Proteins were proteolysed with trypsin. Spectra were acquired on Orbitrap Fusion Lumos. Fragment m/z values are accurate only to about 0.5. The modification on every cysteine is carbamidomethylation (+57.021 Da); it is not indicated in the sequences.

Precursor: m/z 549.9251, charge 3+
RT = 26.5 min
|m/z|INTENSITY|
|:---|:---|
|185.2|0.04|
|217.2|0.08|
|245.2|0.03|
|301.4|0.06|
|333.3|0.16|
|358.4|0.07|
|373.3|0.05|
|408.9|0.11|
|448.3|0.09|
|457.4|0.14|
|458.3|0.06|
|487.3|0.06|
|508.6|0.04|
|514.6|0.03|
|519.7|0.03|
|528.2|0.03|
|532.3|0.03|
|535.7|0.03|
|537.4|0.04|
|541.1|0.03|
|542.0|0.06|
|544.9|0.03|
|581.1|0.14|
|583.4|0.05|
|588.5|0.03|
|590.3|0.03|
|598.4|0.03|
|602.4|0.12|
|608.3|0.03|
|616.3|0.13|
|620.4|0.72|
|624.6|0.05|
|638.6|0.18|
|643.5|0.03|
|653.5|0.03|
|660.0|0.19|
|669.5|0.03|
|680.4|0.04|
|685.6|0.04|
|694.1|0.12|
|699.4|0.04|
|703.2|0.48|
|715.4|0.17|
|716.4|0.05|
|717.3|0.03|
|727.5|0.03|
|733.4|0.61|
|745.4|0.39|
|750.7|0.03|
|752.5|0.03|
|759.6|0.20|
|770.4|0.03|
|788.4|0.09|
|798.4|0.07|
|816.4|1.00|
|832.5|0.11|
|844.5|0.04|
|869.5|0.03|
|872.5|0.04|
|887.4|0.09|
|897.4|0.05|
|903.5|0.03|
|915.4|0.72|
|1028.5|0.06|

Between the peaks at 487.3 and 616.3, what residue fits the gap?
gap=129.0; residue=glutamate (E); residue mass=129.0

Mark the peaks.
333.3 y3, 448.3 y4, 620.4 y6, 733.4 y7, 832.5 y8, 903.5 y9, 487.3 b4, 616.3 b5, 745.4 b6, 816.4 b7, 408.9 b7²⁺, 915.4 b8, 1028.5 b9, 532.3 y5-NH3, 602.4 y6-H2O, 715.4 y7-H2O, 798.4 b7-H2O, 897.4 b8-H2O, 788.4 a7, 887.4 a8

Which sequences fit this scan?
{"HYADEEAVLATDGTR": 0.99}

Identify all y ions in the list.
y3, y4, y6, y7, y8 and y9.

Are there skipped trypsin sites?
No missed cleavages.

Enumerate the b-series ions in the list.
b4, b5, b6, b7, b8 and b9.